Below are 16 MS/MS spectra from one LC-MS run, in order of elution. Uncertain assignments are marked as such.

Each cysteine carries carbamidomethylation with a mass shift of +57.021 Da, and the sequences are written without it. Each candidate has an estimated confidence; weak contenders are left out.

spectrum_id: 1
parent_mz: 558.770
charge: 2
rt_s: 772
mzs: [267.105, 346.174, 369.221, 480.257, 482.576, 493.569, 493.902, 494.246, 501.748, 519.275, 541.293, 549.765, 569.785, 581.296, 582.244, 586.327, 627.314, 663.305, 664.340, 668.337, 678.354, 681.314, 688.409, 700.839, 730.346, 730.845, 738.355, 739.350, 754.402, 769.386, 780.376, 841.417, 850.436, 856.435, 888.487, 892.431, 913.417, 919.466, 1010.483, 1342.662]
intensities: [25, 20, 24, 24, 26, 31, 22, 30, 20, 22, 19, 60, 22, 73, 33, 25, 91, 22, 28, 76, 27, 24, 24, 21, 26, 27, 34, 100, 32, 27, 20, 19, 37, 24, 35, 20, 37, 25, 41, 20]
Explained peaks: {"850.436": "y8", "494.246": "y9 2+ +H", "267.105": "b2 +EH", "582.244": "b5 +IN[Deamidated]S", "681.314": "b6 +V", "663.305": "b6-H2O", "549.765": "parent-H2O 2+"}
Candidates, best first:
  EHIN[Deamidated]SVSAMK (prob. 50%)
  other (prob. 50%)
Precursor neutral mass: 1115.525 Da

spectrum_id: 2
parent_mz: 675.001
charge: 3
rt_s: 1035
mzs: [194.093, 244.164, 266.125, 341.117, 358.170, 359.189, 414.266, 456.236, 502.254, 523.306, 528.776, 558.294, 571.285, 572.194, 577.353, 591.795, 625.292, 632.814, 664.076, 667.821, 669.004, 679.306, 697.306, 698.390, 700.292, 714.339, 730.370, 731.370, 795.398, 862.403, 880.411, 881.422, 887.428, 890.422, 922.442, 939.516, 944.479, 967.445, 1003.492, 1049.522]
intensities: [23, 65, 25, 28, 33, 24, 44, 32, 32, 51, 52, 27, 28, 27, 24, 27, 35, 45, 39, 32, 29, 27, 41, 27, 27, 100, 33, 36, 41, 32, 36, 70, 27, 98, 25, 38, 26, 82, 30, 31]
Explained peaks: {"244.164": "y2 +PK", "359.189": "y3 +D", "730.370": "y6 +ENK", "880.411": "b9", "967.445": "b10 +S", "890.422": "b17 2+", "714.339": "y13-NH3 2+", "862.403": "b9-H2O", "881.422": "b17-H2O 2+", "669.004": "parent-H2O 3+", "358.170": "int(NKD)"}
Candidates, best first:
  HTAVLGEGDSVQVENKDPK (prob. 70%)
  other (prob. 30%)
Precursor neutral mass: 2021.981 Da

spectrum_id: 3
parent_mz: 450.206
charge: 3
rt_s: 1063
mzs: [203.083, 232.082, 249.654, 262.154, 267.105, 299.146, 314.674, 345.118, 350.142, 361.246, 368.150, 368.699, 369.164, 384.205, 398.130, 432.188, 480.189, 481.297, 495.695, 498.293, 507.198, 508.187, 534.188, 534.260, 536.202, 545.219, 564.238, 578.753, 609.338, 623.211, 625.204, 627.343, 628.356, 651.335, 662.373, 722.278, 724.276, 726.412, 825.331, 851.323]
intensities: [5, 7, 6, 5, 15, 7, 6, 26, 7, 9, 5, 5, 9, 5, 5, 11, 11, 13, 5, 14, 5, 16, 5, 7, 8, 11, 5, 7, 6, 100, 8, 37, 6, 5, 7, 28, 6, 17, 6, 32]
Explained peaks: {"361.246": "y3 +TIK", "249.654": "y4 2+ +H", "627.343": "y5 +E", "726.412": "y6 +V", "345.118": "b3 +M[Oxidation]T[Dehydrated]N", "508.187": "b4 +Y", "623.211": "b5 +D", "722.278": "b6 +V", "851.323": "b7 +E", "545.219": "b9 2+ +HT", "609.338": "y5-H2O", "203.083": "a2", "480.189": "a4", "267.105": "int(EH)"}
Candidates, best first:
  M[Oxidation]T[Dehydrated]NYDVEHTIK (prob. 45%)
  M[Oxidation]TNYD[Dehydrated]VEHTIK (prob. 40%)
  other (prob. 15%)
The doubt is over which residue is modified.
Precursor neutral mass: 1347.596 Da

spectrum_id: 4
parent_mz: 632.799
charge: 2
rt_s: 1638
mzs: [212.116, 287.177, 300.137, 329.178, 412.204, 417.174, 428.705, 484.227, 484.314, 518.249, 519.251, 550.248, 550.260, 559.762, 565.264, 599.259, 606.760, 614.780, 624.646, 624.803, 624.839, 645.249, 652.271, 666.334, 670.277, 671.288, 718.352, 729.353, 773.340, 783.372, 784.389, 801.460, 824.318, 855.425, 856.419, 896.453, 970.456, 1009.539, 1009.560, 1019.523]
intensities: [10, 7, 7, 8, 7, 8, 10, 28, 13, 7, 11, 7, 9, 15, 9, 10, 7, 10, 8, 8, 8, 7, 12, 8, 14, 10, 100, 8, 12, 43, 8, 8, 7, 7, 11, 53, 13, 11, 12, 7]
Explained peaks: {"718.352": "y6", "855.425": "y7 +H", "550.248": "y9-NH3 2+"}
Candidates, best first:
  FFNHPESMVR via the M+1 peak (prob. 35%)
  FFN[Deamidated]HPESMVR (prob. 15%)
  other (prob. 50%)
Deamidation and a 13C precursor both add about 1 Da.
Precursor neutral mass: 1263.583 Da (M+1 peak)

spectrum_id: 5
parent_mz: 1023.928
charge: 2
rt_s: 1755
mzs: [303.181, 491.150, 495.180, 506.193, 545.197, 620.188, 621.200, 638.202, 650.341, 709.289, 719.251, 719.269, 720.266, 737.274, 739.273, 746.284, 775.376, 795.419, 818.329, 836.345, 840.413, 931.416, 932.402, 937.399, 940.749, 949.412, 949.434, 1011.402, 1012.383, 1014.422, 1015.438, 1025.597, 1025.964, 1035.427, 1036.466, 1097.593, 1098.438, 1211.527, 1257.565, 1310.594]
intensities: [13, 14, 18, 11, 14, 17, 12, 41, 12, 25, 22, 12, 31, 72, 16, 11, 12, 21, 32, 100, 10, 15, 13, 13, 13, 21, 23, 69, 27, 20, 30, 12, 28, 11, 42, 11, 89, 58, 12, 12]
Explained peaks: {"303.181": "y2 +QR", "1011.402": "y8", "1098.438": "y9 +S", "1211.527": "y10 +L", "1310.594": "y11 +V", "638.202": "b6", "737.274": "b7 +V", "836.345": "b8 +V", "949.434": "b9 +L", "1036.466": "b10 +S", "491.150": "b5-H2O", "620.188": "b6-H2O", "719.269": "b7-H2O", "818.329": "b8-H2O", "931.416": "b9-H2O", "709.289": "a7", "1015.438": "parent-NH3 2+"}
Candidates, best first:
  SSCSSEVVLSGDDEEYQR (prob. 90%)
Chemical formula: C81H127N23O37S
Intensity explained: 64%
Precursor neutral mass: 2045.841 Da
Residues the ladder does not order: S1-E6, G11-Y16, Q17-R18

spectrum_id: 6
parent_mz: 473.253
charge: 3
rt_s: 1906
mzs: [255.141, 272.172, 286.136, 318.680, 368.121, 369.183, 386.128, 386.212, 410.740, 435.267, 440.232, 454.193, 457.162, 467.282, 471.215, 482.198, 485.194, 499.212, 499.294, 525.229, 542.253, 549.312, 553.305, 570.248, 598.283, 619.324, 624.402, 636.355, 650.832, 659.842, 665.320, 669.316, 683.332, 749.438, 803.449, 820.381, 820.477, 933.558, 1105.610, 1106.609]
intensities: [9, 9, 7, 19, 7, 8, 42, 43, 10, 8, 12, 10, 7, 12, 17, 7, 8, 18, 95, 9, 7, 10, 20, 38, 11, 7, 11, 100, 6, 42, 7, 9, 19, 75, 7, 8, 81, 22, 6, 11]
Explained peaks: {"272.172": "y2 +PR", "386.212": "y3 +N", "499.294": "y4 +I", "636.355": "y5 +H", "318.680": "y5 2+", "749.438": "y6 +L", "820.477": "y7 +A", "410.740": "y7 2+", "933.558": "y8 +I", "467.282": "y8 2+", "1105.610": "y10 +GD", "553.305": "y10 2+", "659.842": "y13 2+ +GS[Dehydrated]S", "440.232": "y13 3+", "485.194": "b6", "598.283": "b7 +I", "669.316": "b8 +A", "255.141": "y2-NH3", "369.183": "y3-NH3", "619.324": "y5-NH3", "803.449": "y7-NH3", "650.832": "y13-H2O 2+", "286.136": "int(GDI)", "435.267": "int(IALH)"}
Candidates, best first:
  VGS[Dehydrated]SGDIALHINPR (prob. 45%)
  VGSS[Dehydrated]GDIALHINPR (prob. 45%)
The doubt is over which residue is modified.
Precursor neutral mass: 1416.737 Da

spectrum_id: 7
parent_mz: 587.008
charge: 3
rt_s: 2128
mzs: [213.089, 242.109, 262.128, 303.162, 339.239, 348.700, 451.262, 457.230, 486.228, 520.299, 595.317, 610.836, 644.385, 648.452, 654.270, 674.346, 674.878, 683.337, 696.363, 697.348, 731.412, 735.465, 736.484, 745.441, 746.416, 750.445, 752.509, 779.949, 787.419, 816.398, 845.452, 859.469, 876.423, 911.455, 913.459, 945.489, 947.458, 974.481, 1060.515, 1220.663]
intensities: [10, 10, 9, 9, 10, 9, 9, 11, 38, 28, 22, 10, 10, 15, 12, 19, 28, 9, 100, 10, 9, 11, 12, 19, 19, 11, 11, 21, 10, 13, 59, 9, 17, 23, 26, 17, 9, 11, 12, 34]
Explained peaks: {"486.228": "y4", "696.363": "y6 +PI", "911.455": "y8 +SQ", "1220.663": "y11 +PVI", "610.836": "y11 2+", "674.878": "y12 2+ +K", "731.412": "y13 2+ +L", "779.949": "y14 2+ +P", "520.299": "y14 3+", "735.465": "b7", "339.239": "int(PLK)"}
Candidates, best first:
  SLPLKPVISQPIHDSK (prob. 99%)
Chemical formula: C80H135N21O23
Intensity explained: 43%
Precursor neutral mass: 1758.002 Da
Residues the ladder does not order: S1-L2, P6-V7, S9-Q10, P11-I12, H13-K16

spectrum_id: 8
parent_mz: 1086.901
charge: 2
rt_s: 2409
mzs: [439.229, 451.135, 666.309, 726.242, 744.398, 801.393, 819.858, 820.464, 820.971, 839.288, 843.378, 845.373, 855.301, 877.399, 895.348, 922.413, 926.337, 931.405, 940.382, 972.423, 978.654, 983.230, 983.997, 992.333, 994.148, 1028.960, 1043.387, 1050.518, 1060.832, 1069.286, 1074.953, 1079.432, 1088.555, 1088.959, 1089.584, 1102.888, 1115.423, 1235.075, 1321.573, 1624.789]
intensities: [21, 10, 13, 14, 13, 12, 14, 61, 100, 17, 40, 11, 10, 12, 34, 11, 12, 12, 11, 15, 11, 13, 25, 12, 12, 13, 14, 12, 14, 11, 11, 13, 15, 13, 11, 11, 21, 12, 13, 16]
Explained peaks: {"439.229": "y4", "843.378": "y7 +PCF", "972.423": "y8 +E", "726.242": "b6"}
Candidates, best first:
  YCEGSEDACEEPCFPSVH (prob. 60%)
  other (prob. 40%)
Precursor neutral mass: 2171.787 Da

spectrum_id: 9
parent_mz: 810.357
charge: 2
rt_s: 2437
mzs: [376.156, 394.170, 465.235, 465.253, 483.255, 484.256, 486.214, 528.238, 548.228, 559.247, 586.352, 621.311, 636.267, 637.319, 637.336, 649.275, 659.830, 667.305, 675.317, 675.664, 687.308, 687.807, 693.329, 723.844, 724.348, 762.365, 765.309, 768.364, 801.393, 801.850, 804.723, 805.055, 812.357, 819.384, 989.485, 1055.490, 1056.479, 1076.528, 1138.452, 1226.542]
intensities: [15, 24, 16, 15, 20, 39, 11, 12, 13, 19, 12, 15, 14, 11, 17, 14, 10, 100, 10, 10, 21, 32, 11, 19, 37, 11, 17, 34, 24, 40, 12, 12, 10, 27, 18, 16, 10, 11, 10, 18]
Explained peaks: {"394.170": "y4", "636.267": "y7 +AGN", "765.309": "y8 +E", "483.255": "b5", "637.336": "b7 +PG", "768.364": "b8 +M", "1055.490": "b11 +SEA", "1226.542": "b13 +GN", "465.253": "b5-H2O", "801.850": "parent-NH3 2+"}
Candidates, best first:
  APISNPGMSEAGNFGGN (prob. 90%)
Chemical formula: C67H102N20O25S
Intensity explained: 27%
Precursor neutral mass: 1618.699 Da
Residues the ladder does not order: A1-N5, P6-G7, G12-N13, F14-N17

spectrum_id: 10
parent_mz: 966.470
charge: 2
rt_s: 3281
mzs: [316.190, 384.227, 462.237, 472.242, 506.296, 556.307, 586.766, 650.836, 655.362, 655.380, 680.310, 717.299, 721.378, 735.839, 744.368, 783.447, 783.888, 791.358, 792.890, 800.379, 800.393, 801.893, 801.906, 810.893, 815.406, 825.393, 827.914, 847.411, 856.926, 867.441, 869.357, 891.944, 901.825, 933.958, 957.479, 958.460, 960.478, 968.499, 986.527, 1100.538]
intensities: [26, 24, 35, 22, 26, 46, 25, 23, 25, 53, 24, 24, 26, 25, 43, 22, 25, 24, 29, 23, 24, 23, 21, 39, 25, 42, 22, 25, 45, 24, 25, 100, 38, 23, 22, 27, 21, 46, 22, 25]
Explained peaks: {"462.237": "y4", "556.307": "b5", "655.380": "b6 +V", "1100.538": "b10", "891.944": "b17 2+", "847.411": "b16-H2O 2+"}
Candidates, best first:
  KENALVQMADGNQAQLAM (prob. 90%)
Chemical formula: C79H134N24O28S2
Intensity explained: 24%
Precursor neutral mass: 1930.925 Da
Residues the ladder does not order: K1-L5, Q7-D10, G11-A14, Q15-A17

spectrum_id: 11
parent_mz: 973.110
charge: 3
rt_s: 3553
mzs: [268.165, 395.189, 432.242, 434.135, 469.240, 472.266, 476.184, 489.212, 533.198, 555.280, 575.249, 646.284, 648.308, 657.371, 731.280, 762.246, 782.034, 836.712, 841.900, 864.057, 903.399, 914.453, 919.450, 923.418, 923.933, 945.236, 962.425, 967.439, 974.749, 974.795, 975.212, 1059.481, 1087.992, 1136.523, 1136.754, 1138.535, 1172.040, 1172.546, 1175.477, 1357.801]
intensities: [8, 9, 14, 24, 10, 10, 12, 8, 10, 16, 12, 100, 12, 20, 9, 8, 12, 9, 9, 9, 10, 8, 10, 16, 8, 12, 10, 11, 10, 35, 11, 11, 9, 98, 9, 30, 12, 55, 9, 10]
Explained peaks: {"657.371": "y6", "472.266": "y9 2+ +ASK", "1059.481": "y18 2+", "1087.992": "y19 2+ +G", "1136.523": "y20 2+ +P", "1172.040": "y21 2+ +A", "575.249": "b5", "646.284": "b6 +A", "967.439": "parent-NH3 3+", "268.165": "int(PGL)", "434.135": "int(DSCA)"}
Candidates, best first:
  LVDSCAPGLCPDWDSWDASKPVTNAR (prob. 60%)
  other (prob. 40%)
Precursor neutral mass: 2916.308 Da

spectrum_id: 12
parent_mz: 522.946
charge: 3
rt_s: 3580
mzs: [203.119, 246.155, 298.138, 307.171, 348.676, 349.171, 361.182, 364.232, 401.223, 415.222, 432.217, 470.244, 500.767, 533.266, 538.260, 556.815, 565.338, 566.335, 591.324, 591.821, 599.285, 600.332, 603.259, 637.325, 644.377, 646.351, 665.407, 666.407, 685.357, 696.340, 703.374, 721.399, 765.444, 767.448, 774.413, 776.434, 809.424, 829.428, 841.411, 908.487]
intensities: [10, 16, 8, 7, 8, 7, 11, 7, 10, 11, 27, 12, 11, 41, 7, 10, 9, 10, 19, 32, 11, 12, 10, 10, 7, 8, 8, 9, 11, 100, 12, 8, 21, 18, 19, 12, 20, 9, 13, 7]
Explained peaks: {"470.244": "y4", "599.285": "y5 +E", "696.340": "y6 +P", "348.676": "y6 2+", "809.424": "y7 +L", "908.487": "y8 +V", "203.119": "a2"}
Candidates, best first:
  MVLLDSVLPESAHR (prob. 90%)
Chemical formula: C68H115N19O21S
Intensity explained: 28%
Precursor neutral mass: 1565.816 Da
Residues the ladder does not order: M1-S6, S11-R14

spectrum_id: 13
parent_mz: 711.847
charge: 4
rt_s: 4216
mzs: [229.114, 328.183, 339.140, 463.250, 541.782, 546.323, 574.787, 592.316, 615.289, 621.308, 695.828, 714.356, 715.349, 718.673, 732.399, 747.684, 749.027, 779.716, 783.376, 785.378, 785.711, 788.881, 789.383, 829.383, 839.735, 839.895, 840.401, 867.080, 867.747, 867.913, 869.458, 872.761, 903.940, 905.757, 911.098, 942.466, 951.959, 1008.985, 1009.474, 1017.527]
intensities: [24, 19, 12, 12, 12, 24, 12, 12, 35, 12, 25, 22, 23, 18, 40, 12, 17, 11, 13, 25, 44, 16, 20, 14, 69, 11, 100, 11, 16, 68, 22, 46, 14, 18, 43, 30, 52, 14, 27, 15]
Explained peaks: {"546.323": "y5", "732.399": "y6 +W", "869.458": "y7 +H", "695.828": "y11 2+", "788.881": "y13 2+ +SV", "867.913": "y15 2+ +GT", "951.959": "y17 2+ +PA", "1008.985": "y18 2+ +N", "718.673": "y19 3+ +H", "747.684": "y20 3+ +S", "785.378": "y21 3+ +L", "839.735": "y22 3+ +Y", "872.761": "y23 3+ +V", "911.098": "y24 3+ +D", "229.114": "b2 +LD", "328.183": "b3 +V", "942.466": "b8", "783.376": "b15-NH3 2+", "840.401": "b16-H2O 2+", "339.140": "int(SHN)", "463.250": "int(VYLS)", "785.711": "y21 3+ isotope", "789.383": "y13 2+ isotope"}
Candidates, best first:
  LDVYLSHNPAGTSVQN[Deamidated]MFHWTQAVK (prob. 60%)
  LDVYLSHNPAGTSVQ[Deamidated]NMFHWTQAVK (prob. 20%)
  other (prob. 20%)
The doubt is over which residue is modified.
Precursor neutral mass: 2843.359 Da

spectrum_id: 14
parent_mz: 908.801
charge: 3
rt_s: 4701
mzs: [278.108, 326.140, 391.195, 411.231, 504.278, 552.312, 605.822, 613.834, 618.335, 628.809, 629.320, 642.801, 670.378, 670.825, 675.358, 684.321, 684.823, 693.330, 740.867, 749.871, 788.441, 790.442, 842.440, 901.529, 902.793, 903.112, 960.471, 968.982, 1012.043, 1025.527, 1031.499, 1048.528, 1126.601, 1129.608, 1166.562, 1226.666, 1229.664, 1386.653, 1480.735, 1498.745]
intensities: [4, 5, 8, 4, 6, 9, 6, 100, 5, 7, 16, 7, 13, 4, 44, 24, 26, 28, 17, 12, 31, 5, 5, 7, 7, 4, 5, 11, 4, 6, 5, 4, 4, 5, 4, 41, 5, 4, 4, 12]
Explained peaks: {"618.335": "y5", "675.358": "y6 +G", "788.441": "y7 +I", "901.529": "y8 +L", "1129.608": "y10 +NN", "1226.666": "y11 +P", "613.834": "y11 2+", "670.378": "y12 2+ +I", "642.801": "b12 2+", "693.330": "b13 2+ +T", "1498.745": "b14 +I", "749.871": "b14 2+", "968.982": "b18 2+", "1025.527": "b19 2+ +I", "684.321": "b13-H2O 2+", "684.823": "b13-NH3 2+", "1480.735": "b14-H2O", "740.867": "b14-H2O 2+", "960.471": "b18-NH3 2+", "902.793": "parent-H2O 3+", "552.312": "int(PNNLI)"}
Candidates, best first:
  SLDASTQTTHELTIPNNLIGCIIGR (prob. 90%)
Chemical formula: C115H194N34O40S
Intensity explained: 80%
Precursor neutral mass: 2723.381 Da
Residues the ladder does not order: S1-L12, C21-R25

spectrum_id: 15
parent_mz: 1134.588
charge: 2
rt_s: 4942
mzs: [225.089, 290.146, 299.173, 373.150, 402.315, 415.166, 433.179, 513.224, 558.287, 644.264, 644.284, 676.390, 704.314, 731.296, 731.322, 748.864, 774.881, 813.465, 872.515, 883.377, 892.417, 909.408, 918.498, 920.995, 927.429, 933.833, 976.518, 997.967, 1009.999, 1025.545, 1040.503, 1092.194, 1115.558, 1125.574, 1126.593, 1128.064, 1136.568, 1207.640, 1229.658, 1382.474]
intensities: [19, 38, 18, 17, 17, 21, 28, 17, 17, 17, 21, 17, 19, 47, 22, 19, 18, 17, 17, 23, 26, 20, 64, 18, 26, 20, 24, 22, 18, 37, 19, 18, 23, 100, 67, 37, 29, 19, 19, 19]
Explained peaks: nothing assigned
Candidates, best first: no confident match
Precursor neutral mass: 2267.161 Da

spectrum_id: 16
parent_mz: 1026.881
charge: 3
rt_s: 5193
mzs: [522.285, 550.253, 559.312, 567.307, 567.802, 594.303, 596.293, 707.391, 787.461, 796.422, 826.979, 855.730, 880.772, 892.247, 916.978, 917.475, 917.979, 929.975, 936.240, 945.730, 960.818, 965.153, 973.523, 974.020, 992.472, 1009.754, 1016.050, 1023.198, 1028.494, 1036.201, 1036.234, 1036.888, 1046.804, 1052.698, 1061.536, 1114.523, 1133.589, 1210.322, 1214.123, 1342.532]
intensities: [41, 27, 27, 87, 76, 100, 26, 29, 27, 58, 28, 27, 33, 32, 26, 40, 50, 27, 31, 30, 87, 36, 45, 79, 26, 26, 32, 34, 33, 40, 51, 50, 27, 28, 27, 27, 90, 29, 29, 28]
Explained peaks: {"594.303": "y5", "707.391": "y6 +L", "1133.589": "y10", "567.307": "y10 2+", "929.975": "y16 2+", "916.978": "b16 2+", "973.523": "b17 2+ +I", "917.475": "b16 2+ isotope", "917.979": "b16 2+ 2nd isotope", "974.020": "b17 2+ isotope"}
Candidates, best first:
  IAELEMGLLHLQQNIEIPEISLPIHPM (prob. 60%)
  other (prob. 40%)
Precursor neutral mass: 3077.621 Da

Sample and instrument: Sample: Homo sapiens. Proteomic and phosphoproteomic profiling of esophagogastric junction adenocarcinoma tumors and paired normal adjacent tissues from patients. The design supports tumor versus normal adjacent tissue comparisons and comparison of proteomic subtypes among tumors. The sample: material: esophagogastric junction tissue. Digestion: trypsin. For these measurements the instrument was autoflex.